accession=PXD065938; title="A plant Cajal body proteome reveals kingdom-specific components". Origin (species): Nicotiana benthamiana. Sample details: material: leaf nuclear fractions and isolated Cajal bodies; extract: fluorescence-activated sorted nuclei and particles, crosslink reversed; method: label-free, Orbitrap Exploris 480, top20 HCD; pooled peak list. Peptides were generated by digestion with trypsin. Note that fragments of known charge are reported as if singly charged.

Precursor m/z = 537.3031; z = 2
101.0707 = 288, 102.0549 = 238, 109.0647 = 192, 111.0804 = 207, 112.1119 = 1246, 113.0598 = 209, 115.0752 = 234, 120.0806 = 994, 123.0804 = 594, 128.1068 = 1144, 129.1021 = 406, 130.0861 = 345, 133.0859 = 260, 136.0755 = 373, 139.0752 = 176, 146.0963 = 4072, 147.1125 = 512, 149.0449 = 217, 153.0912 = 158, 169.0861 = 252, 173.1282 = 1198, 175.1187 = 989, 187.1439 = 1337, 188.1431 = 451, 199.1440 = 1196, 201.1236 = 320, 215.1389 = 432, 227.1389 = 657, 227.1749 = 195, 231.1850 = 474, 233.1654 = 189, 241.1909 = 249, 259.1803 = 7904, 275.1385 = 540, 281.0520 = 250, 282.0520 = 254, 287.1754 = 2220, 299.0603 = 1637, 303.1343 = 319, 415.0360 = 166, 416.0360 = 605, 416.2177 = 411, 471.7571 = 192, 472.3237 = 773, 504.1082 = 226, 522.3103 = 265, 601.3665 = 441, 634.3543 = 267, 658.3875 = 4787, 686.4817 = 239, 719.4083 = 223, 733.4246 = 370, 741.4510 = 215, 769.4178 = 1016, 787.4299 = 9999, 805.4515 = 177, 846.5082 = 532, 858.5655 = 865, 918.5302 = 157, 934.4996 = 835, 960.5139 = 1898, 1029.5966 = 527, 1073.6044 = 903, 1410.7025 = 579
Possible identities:
* LLMDEALIR - uncertain
* ILMDEALIR - uncertain
I/L variants: identical fragment masses.
Ion assignments, assuming the first:
- y8, 960.5139
- y1, 175.1187
- parent, 1073.6044
- y4, 472.3237
- y5, 601.3665
- imm(E), 102.0549
- b2, 227.1749
- y8-H2O++, 471.7571